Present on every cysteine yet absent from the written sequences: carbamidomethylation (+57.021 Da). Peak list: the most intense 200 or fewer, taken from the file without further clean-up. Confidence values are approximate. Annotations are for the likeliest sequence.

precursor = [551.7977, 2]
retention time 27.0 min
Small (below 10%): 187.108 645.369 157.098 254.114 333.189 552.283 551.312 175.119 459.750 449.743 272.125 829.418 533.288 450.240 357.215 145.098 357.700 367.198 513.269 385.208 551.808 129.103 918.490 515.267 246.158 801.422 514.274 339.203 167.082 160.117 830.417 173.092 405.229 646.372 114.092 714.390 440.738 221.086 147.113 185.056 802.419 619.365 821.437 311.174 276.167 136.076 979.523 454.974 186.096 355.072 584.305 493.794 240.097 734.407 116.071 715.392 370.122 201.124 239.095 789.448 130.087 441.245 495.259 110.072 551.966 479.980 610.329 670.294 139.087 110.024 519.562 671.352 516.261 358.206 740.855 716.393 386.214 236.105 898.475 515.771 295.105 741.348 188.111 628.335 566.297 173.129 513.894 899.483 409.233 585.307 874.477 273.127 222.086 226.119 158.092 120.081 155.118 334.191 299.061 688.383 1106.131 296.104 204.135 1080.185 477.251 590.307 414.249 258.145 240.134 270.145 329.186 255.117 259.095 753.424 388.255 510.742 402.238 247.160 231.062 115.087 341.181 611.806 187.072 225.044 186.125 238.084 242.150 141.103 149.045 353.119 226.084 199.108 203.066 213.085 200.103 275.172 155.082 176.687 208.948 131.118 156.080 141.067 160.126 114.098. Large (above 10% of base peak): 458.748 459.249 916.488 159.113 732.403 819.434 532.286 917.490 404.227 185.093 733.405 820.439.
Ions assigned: 458.748 -> y9^2, 459.249 -> y9^2 13C, 916.488 -> y9, 159.113 -> a2, 732.403 -> y7, 819.434 -> y8, 532.286 -> y5, 917.490 -> y9 13C, 404.227 -> y4, 185.093 -> internal PS, 733.405 -> y7 13C, 820.439 -> y8 13C, 187.108 -> b2, 645.369 -> y6, 157.098 -> internal PS-28, 254.114 -> internal PSS-18, 333.189 -> y3, 175.119 -> y1, 459.750 -> y9^2 13C2, 449.743 -> y9-18^2, 272.125 -> internal PSS, 533.288 -> y5 13C, 357.700 -> y7-18^2, 513.269 -> internal PSSLQ, 385.208 -> internal PSSL, 918.490 -> y9 13C2, 246.158 -> y2, 801.422 -> y8-18, 514.274 -> internal PSSLQ 13C, 167.082 -> internal PS-18, 160.117 -> a2 13C, 405.229 -> y4 13C, 646.372 -> y6 13C, 714.390 -> y7-18, 802.419 -> y8-18 13C, 821.437 -> y8 13C2, 311.174 -> internal SLQ-18, 186.096 -> internal PS 13C, 584.305 -> internal PSSLQA, 734.407 -> y7 13C2, 715.392 -> y7-18 13C, 201.124 -> internal SL, 716.393 -> y7-18 13C2, 386.214 -> y4-18, 898.475 -> y9-18, 188.111 -> b2 13C, 173.129 -> internal SL-28, 899.483 -> y9-18 13C, 585.307 -> internal PSSLQA 13C, 273.127 -> internal PSS 13C, 158.092 -> y1-17, 334.191 -> y3 13C, 329.186 -> internal SLQ, 255.117 -> internal PSS-18 13C, 247.160 -> y2 13C, 242.150 -> internal LQ, 200.103 -> internal QA
Best candidate: SVPSSLQASAR
Estimated confidence: 99%
Modified residues: none
Elemental formula: C45H79N15O17
Precursor mass error: +2.7 ppm
Bonds covered: 9 of 10
Source protein: U7 snRNA-associated Sm-like protein LSm11 (LSM11, P83369)
Position in protein: 280-290
Protein's organism: Homo sapiens
Stretches of unproven order: S1-V2

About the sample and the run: Origin (species): Homo sapiens. Protein cleavage by trypsin. These are HCD spectra.